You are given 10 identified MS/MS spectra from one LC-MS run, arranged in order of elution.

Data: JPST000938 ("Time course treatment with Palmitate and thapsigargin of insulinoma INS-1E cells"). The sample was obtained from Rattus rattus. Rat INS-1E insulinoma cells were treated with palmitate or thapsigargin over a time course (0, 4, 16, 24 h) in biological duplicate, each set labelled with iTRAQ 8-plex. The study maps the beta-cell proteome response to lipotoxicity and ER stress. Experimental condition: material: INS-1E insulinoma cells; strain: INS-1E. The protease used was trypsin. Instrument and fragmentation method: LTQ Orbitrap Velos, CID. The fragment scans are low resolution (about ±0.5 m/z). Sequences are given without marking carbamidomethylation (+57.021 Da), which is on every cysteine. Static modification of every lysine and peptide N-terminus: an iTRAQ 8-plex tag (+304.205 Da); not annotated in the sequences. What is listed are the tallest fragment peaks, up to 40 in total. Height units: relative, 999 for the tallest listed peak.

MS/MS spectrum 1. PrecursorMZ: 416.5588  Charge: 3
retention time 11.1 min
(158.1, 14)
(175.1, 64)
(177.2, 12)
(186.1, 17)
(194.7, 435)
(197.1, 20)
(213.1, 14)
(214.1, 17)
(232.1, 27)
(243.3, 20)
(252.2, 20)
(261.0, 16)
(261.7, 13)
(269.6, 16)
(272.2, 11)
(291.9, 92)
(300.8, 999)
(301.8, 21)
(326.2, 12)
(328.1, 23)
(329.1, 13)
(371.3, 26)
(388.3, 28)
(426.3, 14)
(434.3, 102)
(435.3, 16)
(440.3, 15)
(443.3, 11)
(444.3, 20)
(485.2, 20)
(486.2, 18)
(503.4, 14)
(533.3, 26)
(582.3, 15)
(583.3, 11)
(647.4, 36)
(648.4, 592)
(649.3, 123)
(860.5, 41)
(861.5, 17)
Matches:
- EVDPDGRR | near certain, 99%
Interpreted peaks:
(158.1, 14) n/a
(175.1, 64) y1
(177.2, 12) n/a
(186.1, 17) n/a
(194.7, 435) y3^2
(197.1, 20) n/a
(213.1, 14) n/a
(214.1, 17) n/a
(232.1, 27) n/a
(243.3, 20) y4-H2O^2
(252.2, 20) n/a
(261.0, 16) n/a
(261.7, 13) n/a
(269.6, 16) n/a
(272.2, 11) n/a
(291.9, 92) y5-H2O^2
(300.8, 999) y5^2
(301.8, 21) n/a
(326.2, 12) n/a
(328.1, 23) n/a
(329.1, 13) n/a
(371.3, 26) y3-NH3
(388.3, 28) y3
(426.3, 14) n/a
(434.3, 102) b1
(435.3, 16) b1 isotope
(440.3, 15) n/a
(443.3, 11) n/a
(444.3, 20) n/a
(485.2, 20) n/a
(486.2, 18) n/a
(503.4, 14) n/a
(533.3, 26) b2
(582.3, 15) n/a
(583.3, 11) n/a
(647.4, 36) n/a
(648.4, 592) b3
(649.3, 123) b3 isotope
(860.5, 41) b5
(861.5, 17) b5 isotope

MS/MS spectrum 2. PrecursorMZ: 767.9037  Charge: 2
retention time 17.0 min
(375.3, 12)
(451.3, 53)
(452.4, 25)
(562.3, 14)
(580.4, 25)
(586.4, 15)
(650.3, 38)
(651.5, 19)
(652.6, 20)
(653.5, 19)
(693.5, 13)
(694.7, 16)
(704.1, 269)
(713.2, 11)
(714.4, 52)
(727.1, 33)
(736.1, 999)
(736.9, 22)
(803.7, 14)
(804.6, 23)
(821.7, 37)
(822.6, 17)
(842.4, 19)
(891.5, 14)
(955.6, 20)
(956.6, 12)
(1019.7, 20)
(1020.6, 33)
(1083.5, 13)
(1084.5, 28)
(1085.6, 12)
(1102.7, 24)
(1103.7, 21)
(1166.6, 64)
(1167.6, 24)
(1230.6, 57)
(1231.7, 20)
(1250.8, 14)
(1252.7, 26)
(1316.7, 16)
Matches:
- M[Oxidation]M[Oxidation]DQIEK | very likely, 90%
Interpreted peaks:
(375.3, 12) n/a
(451.3, 53) y1
(452.4, 25) n/a
(562.3, 14) n/a
(580.4, 25) y2
(586.4, 15) n/a
(650.3, 38) n/a
(651.5, 19) n/a
(652.6, 20) n/a
(653.5, 19) n/a
(693.5, 13) y3
(694.7, 16) n/a
(704.1, 269) n/a
(713.2, 11) n/a
(714.4, 52) b3
(727.1, 33) n/a
(736.1, 999) n/a
(736.9, 22) n/a
(803.7, 14) n/a
(804.6, 23) y4-NH3
(821.7, 37) y4
(822.6, 17) y4 isotope
(842.4, 19) b4
(891.5, 14) n/a
(955.6, 20) b5
(956.6, 12) b5 isotope
(1019.7, 20) n/a
(1020.6, 33) n/a
(1083.5, 13) n/a
(1084.5, 28) b6
(1085.6, 12) b6 isotope
(1102.7, 24) n/a
(1103.7, 21) n/a
(1166.6, 64) n/a
(1167.6, 24) n/a
(1230.6, 57) n/a
(1231.7, 20) n/a
(1250.8, 14) n/a
(1252.7, 26) n/a
(1316.7, 16) n/a

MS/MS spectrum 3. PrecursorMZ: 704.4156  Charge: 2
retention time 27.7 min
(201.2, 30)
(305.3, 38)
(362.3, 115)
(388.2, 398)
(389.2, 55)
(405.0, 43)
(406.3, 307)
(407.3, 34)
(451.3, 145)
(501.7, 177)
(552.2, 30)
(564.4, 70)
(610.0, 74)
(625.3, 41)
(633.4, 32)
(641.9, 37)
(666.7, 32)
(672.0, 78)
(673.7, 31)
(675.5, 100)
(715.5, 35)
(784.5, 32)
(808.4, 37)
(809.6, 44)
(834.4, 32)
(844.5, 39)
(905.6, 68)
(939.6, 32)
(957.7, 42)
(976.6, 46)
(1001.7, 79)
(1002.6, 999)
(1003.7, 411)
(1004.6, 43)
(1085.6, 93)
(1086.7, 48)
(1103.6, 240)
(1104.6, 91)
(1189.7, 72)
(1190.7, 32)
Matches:
- TPPDEIK | near certain, 99%
Interpreted peaks:
(201.2, 30) n/a
(305.3, 38) n/a
(362.3, 115) n/a
(388.2, 398) n/a
(389.2, 55) n/a
(405.0, 43) y4^2
(406.3, 307) b1
(407.3, 34) b1 isotope
(451.3, 145) y1
(501.7, 177) y6^2
(552.2, 30) n/a
(564.4, 70) y2
(610.0, 74) n/a
(625.3, 41) n/a
(633.4, 32) n/a
(641.9, 37) n/a
(666.7, 32) n/a
(672.0, 78) n/a
(673.7, 31) n/a
(675.5, 100) y3-H2O
(715.5, 35) b4
(784.5, 32) n/a
(808.4, 37) y4
(809.6, 44) n/a
(834.4, 32) n/a
(844.5, 39) b5
(905.6, 68) y5
(939.6, 32) b6-H2O
(957.7, 42) n/a
(976.6, 46) n/a
(1001.7, 79) n/a
(1002.6, 999) y6
(1003.7, 411) y6 isotope
(1004.6, 43) n/a
(1085.6, 93) n/a
(1086.7, 48) n/a
(1103.6, 240) n/a
(1104.6, 91) n/a
(1189.7, 72) n/a
(1190.7, 32) n/a

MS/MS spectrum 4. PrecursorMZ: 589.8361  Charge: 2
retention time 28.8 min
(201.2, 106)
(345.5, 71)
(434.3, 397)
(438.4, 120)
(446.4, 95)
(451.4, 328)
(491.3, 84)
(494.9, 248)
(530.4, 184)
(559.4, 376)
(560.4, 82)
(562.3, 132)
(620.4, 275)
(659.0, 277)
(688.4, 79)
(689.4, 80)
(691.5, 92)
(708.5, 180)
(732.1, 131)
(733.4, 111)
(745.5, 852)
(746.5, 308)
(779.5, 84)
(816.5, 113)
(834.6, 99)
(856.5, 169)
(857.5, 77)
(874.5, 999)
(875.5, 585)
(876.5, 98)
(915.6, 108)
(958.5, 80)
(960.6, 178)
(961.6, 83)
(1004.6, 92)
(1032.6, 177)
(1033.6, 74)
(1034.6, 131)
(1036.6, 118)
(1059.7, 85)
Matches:
- EGELTVAR | near certain, 99%
Interpreted peaks:
(201.2, 106) n/a
(345.5, 71) y3
(434.3, 397) b1
(438.4, 120) n/a
(446.4, 95) y4
(451.4, 328) n/a
(491.3, 84) b2
(494.9, 248) n/a
(530.4, 184) n/a
(559.4, 376) y5
(560.4, 82) y5 isotope
(562.3, 132) n/a
(620.4, 275) b3
(659.0, 277) n/a
(688.4, 79) y6
(689.4, 80) n/a
(691.5, 92) n/a
(708.5, 180) n/a
(732.1, 131) n/a
(733.4, 111) b4
(745.5, 852) y7
(746.5, 308) y7 isotope
(779.5, 84) n/a
(816.5, 113) b5-H2O
(834.6, 99) b5
(856.5, 169) n/a
(857.5, 77) n/a
(874.5, 999) n/a
(875.5, 585) n/a
(876.5, 98) n/a
(915.6, 108) b6-H2O
(958.5, 80) n/a
(960.6, 178) n/a
(961.6, 83) n/a
(1004.6, 92) b7
(1032.6, 177) n/a
(1033.6, 74) n/a
(1034.6, 131) n/a
(1036.6, 118) n/a
(1059.7, 85) n/a

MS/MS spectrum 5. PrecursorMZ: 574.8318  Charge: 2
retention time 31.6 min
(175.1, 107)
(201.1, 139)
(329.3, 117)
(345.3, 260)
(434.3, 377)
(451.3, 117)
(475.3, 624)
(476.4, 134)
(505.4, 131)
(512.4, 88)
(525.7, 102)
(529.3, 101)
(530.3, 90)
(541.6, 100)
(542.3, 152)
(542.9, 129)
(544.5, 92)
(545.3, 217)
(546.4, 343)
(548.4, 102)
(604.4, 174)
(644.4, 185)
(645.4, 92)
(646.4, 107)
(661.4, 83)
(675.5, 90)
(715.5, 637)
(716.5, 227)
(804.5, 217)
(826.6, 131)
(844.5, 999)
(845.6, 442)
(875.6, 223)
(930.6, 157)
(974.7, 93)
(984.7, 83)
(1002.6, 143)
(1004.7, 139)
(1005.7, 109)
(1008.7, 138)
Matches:
- EAVAEAVR | near certain, 99%
Interpreted peaks:
(175.1, 107) y1
(201.1, 139) n/a
(329.3, 117) n/a
(345.3, 260) y3
(434.3, 377) b1
(451.3, 117) n/a
(475.3, 624) n/a
(476.4, 134) n/a
(505.4, 131) b2
(512.4, 88) n/a
(525.7, 102) n/a
(529.3, 101) n/a
(530.3, 90) n/a
(541.6, 100) n/a
(542.3, 152) n/a
(542.9, 129) n/a
(544.5, 92) n/a
(545.3, 217) y5
(546.4, 343) n/a
(548.4, 102) n/a
(604.4, 174) b3
(644.4, 185) y6
(645.4, 92) y6 isotope
(646.4, 107) n/a
(661.4, 83) n/a
(675.5, 90) b4
(715.5, 637) y7
(716.5, 227) y7 isotope
(804.5, 217) b5
(826.6, 131) n/a
(844.5, 999) n/a
(845.6, 442) n/a
(875.6, 223) b6
(930.6, 157) n/a
(974.7, 93) b7
(984.7, 83) n/a
(1002.6, 143) n/a
(1004.7, 139) n/a
(1005.7, 109) n/a
(1008.7, 138) n/a

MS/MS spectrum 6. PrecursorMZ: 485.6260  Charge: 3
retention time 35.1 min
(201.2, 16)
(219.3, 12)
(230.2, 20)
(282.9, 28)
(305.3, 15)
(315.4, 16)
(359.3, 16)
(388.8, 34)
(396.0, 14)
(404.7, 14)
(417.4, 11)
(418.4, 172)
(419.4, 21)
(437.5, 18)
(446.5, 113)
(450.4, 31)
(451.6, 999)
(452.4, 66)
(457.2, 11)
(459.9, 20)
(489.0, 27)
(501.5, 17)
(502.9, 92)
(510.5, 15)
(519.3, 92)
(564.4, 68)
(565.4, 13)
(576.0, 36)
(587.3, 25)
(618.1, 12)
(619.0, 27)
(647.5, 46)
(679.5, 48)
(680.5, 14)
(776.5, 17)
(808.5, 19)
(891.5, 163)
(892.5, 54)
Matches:
- ITQEDIK | very likely, 90%
- LTQEDLK | long shot, 5%
The I/L forms fit the peaks equally well.
Interpreted peaks for the first candidate:
(201.2, 16) n/a
(219.3, 12) n/a
(230.2, 20) n/a
(282.9, 28) y2^2
(305.3, 15) n/a
(315.4, 16) n/a
(359.3, 16) n/a
(388.8, 34) b4^2
(396.0, 14) n/a
(404.7, 14) n/a
(417.4, 11) n/a
(418.4, 172) b1
(419.4, 21) b1 isotope
(437.5, 18) n/a
(446.5, 113) b5^2
(450.4, 31) n/a
(451.6, 999) y1
(452.4, 66) n/a
(457.2, 11) n/a
(459.9, 20) n/a
(489.0, 27) n/a
(501.5, 17) n/a
(502.9, 92) b6^2
(510.5, 15) n/a
(519.3, 92) b2 or y6^2
(564.4, 68) y2
(565.4, 13) y2 isotope
(576.0, 36) n/a
(587.3, 25) n/a
(618.1, 12) n/a
(619.0, 27) n/a
(647.5, 46) b3
(679.5, 48) y3
(680.5, 14) y3 isotope
(776.5, 17) b4
(808.5, 19) y4
(891.5, 163) b5
(892.5, 54) b5 isotope

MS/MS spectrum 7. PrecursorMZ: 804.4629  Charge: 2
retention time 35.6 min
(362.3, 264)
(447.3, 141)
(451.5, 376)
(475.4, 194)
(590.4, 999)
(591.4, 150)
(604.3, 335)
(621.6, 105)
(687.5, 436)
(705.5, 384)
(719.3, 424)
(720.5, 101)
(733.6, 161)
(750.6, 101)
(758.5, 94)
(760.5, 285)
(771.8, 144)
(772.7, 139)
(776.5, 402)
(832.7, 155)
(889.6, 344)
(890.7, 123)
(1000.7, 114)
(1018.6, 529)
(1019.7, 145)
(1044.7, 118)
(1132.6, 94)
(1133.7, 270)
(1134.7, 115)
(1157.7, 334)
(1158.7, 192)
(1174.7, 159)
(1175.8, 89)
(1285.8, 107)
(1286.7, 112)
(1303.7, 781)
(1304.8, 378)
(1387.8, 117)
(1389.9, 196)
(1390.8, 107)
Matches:
- GIDEGPNGLK | near certain, 99%
Interpreted peaks:
(362.3, 264) b1
(447.3, 141) a2
(451.5, 376) y1
(475.4, 194) b2
(590.4, 999) b3
(591.4, 150) b3 isotope
(604.3, 335) n/a
(621.6, 105) y3
(687.5, 436) n/a
(705.5, 384) n/a
(719.3, 424) b4
(720.5, 101) n/a
(733.6, 161) n/a
(750.6, 101) n/a
(758.5, 94) b5-H2O
(760.5, 285) n/a
(771.8, 144) n/a
(772.7, 139) n/a
(776.5, 402) b5
(832.7, 155) y5
(889.6, 344) y6
(890.7, 123) y6 isotope
(1000.7, 114) y7-H2O
(1018.6, 529) y7
(1019.7, 145) y7 isotope
(1044.7, 118) b8
(1132.6, 94) n/a
(1133.7, 270) y8
(1134.7, 115) y8 isotope
(1157.7, 334) b9
(1158.7, 192) b9 isotope
(1174.7, 159) n/a
(1175.8, 89) n/a
(1285.8, 107) n/a
(1286.7, 112) n/a
(1303.7, 781) n/a
(1304.8, 378) n/a
(1387.8, 117) n/a
(1389.9, 196) n/a
(1390.8, 107) n/a

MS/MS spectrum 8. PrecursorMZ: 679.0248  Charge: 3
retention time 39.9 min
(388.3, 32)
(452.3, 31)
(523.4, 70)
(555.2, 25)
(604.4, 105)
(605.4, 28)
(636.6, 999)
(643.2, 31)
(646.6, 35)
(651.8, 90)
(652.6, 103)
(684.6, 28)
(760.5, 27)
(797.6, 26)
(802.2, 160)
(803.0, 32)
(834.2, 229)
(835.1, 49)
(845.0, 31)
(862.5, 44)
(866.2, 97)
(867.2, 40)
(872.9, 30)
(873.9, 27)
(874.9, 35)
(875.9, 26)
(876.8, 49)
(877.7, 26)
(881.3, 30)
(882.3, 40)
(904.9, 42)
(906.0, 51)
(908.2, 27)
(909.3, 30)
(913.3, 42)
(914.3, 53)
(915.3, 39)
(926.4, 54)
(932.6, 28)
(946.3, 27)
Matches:
- M[Oxidation]TDEEIM[Oxidation]EKLR | very likely, 90%
Interpreted peaks:
(388.3, 32) n/a
(452.3, 31) b1
(523.4, 70) n/a
(555.2, 25) n/a
(604.4, 105) n/a
(605.4, 28) n/a
(636.6, 999) n/a
(643.2, 31) n/a
(646.6, 35) n/a
(651.8, 90) n/a
(652.6, 103) n/a
(684.6, 28) y8^2
(760.5, 27) n/a
(797.6, 26) n/a
(802.2, 160) n/a
(803.0, 32) n/a
(834.2, 229) n/a
(835.1, 49) n/a
(845.0, 31) n/a
(862.5, 44) n/a
(866.2, 97) n/a
(867.2, 40) n/a
(872.9, 30) n/a
(873.9, 27) n/a
(874.9, 35) n/a
(875.9, 26) n/a
(876.8, 49) n/a
(877.7, 26) n/a
(881.3, 30) n/a
(882.3, 40) n/a
(904.9, 42) n/a
(906.0, 51) n/a
(908.2, 27) n/a
(909.3, 30) n/a
(913.3, 42) n/a
(914.3, 53) n/a
(915.3, 39) n/a
(926.4, 54) b5
(932.6, 28) n/a
(946.3, 27) n/a

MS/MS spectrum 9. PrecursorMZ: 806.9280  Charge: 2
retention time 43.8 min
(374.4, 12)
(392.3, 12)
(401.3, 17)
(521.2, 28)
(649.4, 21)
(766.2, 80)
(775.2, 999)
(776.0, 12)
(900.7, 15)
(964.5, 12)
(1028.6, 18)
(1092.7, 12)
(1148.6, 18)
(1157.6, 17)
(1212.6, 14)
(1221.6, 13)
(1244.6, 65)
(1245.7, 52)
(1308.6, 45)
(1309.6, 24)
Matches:
- SEQSSM[Oxidation]LELLR | very likely, 90%
Interpreted peaks:
(374.4, 12) n/a
(392.3, 12) n/a
(401.3, 17) y3
(521.2, 28) b2
(649.4, 21) b3
(766.2, 80) n/a
(775.2, 999) n/a
(776.0, 12) n/a
(900.7, 15) n/a
(964.5, 12) n/a
(1028.6, 18) n/a
(1092.7, 12) n/a
(1148.6, 18) n/a
(1157.6, 17) n/a
(1212.6, 14) b8
(1221.6, 13) n/a
(1244.6, 65) n/a
(1245.7, 52) n/a
(1308.6, 45) b9-NH3
(1309.6, 24) b9-NH3 isotope

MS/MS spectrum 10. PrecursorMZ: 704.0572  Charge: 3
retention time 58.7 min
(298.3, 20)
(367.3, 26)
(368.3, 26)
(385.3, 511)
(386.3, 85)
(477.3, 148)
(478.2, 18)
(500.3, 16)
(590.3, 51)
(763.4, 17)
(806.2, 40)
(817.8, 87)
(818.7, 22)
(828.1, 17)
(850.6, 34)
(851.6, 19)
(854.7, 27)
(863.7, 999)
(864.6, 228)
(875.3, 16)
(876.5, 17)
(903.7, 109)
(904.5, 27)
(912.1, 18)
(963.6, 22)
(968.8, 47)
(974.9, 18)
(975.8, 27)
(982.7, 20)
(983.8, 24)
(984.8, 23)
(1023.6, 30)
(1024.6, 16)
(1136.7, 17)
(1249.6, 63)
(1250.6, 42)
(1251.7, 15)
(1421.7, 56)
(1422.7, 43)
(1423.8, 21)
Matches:
- GDLLFLTNFREDPIR | near certain, 99%
Interpreted peaks:
(298.3, 20) n/a
(367.3, 26) y3-H2O
(368.3, 26) y3-NH3
(385.3, 511) y3
(386.3, 85) y3 isotope
(477.3, 148) b2
(478.2, 18) b2 isotope
(500.3, 16) y4
(590.3, 51) b3
(763.4, 17) n/a
(806.2, 40) b11^2
(817.8, 87) y13^2
(818.7, 22) n/a
(828.1, 17) n/a
(850.6, 34) b5
(851.6, 19) b5 isotope
(854.7, 27) n/a
(863.7, 999) b12^2
(864.6, 228) n/a
(875.3, 16) n/a
(876.5, 17) n/a
(903.7, 109) b13-NH3^2
(904.5, 27) n/a
(912.1, 18) n/a
(963.6, 22) b6
(968.8, 47) b14^2
(974.9, 18) n/a
(975.8, 27) n/a
(982.7, 20) n/a
(983.8, 24) n/a
(984.8, 23) n/a
(1023.6, 30) n/a
(1024.6, 16) n/a
(1136.7, 17) n/a
(1249.6, 63) n/a
(1250.6, 42) n/a
(1251.7, 15) n/a
(1421.7, 56) n/a
(1422.7, 43) n/a
(1423.8, 21) n/a